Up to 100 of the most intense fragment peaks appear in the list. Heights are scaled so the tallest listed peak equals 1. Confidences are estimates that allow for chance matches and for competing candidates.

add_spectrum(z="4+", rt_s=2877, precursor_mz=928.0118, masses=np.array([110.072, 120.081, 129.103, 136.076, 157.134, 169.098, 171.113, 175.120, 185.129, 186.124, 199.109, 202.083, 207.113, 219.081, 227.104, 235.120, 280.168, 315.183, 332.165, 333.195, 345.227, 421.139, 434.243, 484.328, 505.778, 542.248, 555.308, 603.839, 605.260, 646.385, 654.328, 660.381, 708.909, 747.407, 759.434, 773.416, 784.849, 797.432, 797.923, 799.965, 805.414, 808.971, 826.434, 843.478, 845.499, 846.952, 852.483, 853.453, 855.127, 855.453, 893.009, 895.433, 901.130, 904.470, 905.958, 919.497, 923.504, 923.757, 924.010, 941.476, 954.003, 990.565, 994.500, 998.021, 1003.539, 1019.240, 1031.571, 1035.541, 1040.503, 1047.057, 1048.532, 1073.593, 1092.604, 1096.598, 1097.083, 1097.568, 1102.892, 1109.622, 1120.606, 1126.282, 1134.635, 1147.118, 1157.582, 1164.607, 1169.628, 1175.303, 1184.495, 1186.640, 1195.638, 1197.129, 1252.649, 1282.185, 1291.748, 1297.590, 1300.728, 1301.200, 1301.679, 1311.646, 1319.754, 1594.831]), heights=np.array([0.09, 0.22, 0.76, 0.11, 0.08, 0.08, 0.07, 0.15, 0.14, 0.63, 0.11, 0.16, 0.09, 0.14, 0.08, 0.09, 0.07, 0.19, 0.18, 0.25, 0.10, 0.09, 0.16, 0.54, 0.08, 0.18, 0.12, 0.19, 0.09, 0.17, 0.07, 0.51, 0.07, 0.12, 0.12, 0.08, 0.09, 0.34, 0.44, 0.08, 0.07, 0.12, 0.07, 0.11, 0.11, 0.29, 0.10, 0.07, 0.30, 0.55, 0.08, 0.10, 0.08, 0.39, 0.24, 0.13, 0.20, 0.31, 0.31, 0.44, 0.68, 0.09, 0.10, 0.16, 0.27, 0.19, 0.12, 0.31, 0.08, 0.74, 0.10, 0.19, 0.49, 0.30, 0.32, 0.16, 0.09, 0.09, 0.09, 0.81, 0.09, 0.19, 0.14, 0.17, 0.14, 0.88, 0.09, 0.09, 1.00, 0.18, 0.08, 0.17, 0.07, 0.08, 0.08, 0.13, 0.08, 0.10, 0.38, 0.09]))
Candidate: GKFTGYSLRVPIPTVSVVDFTAILERDATTEGLR
Estimated confidence: 99%
Monoisotopic mass: 3707.9887 Da
Precursor mass error: +7.9 ppm
Matched intensity: 58%
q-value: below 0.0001
From protein: Glyceraldehyde-3-phosphate dehydrogenase (gap-1, Q72EL3)
Location: 228-261
Residues whose order the peaks leave open: G1-K2, S7-R9, T21-D27, A28-E31, G32-L33
Matched peaks:
| m/z | ion |
|---|---|
| 120.081 | imm. F |
| 136.076 | imm. Y |
| 157.134 | int AI-CO |
| 169.098 | b2-NH3+ |
| 171.113 | int GL |
| 175.120 | y1+ |
| 185.129 | int AI |
| 186.124 | b2+ |
| 199.109 | int PT |
| 315.183 | b3-H2O+ |
| 333.195 | b3+ |
| 345.227 | y3+ |
| 434.243 | b4+ |
| 505.778 | b9++ |
| 555.308 | b10++ |
| 603.839 | b11++ |
| 654.328 | b6+ |
| 660.381 | b12++ |
| 708.909 | b13++ |
| 747.407 | y7+ |
| 759.434 | b14++ |
| 773.416 | y14++ |
| 797.432 | y22+++ |
| 799.965 | b15-H2O++ |
| 808.971 | b15++ |
| 843.478 | b16-H2O++ |
| 846.952 | y15++ |
| 852.483 | b16++ |
| 893.009 | b17-H2O++ |
| 904.470 | y16++ |
| 923.504 | prec-H2O++++ |
| 923.757 | prec-NH3++++ |
| 924.010 | prec-NH3++++ 13C |
| 954.003 | y17++ |
| 1003.539 | y18++ |
| 1019.240 | y28+++ |
| 1047.057 | y19++ |
| 1073.593 | y29+++ |
| 1092.604 | y30+++ |
| 1096.598 | y20++ |
| 1109.622 | b10+ |
| 1126.282 | y31+++ |
| 1147.118 | y21++ |
| 1175.303 | y32+++ |
| 1186.640 | y22-H2O++ |
| 1195.638 | y22++ |
| 1319.754 | b12+ |

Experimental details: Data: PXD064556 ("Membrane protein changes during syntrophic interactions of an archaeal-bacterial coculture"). The study's record names Nitratidesulfovibrio vulgaris str. Hildenborough and Methanococcus maripaludis S2. The sample was digested using trypsin. Recorded with HCD fragmentation (instrument: Orbitrap Exploris 480).